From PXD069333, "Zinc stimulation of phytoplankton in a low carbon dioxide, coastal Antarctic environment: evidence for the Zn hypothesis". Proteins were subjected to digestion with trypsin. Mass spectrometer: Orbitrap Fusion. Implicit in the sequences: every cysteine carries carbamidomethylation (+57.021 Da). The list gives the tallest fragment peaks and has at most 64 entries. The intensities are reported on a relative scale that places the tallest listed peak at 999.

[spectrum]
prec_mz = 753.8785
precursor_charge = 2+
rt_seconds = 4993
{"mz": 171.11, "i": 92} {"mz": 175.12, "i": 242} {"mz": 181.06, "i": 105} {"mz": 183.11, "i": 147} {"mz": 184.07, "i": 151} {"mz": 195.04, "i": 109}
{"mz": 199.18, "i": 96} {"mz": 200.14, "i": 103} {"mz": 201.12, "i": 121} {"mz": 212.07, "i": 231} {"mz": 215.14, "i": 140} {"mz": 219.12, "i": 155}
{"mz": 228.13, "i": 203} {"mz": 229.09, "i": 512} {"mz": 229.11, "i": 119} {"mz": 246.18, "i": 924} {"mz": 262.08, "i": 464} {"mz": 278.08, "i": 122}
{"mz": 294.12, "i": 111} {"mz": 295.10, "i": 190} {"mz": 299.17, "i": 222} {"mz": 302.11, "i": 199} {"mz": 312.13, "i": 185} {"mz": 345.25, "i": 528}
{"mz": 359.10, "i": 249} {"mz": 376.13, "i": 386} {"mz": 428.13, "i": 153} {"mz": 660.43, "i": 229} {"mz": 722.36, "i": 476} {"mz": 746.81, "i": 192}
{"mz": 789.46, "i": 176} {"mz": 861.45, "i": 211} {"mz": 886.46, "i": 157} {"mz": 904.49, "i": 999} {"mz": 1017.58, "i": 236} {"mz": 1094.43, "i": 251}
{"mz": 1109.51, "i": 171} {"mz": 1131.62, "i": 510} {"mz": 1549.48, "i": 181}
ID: NNM[Oxidation]NLDETTLVVK
Assignment confidence: near certain
Modifications: oxidation on M3 | Elemental formula: C62H107N17O24S | Theoretical neutral mass: 1505.7396 Da | Error: +1.9 ppm | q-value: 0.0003 | Neutral mass: 1505.742 Da
Matched peaks: y2 = 246.18, y3 = 345.25, y6 = 660.43, y7 = 789.46, y8 = 904.49, y9 = 1017.58, y10 = 1131.62, b2 = 229.09, b3 = 376.13, b2-NH3 = 212.07, b3-CH4SO = 312.13, b3-NH3 = 359.10, internal-NL-CO = 200.14, internal-TL = 215.14, internal-NL = 228.13, internal-NM[Oxidation] = 262.08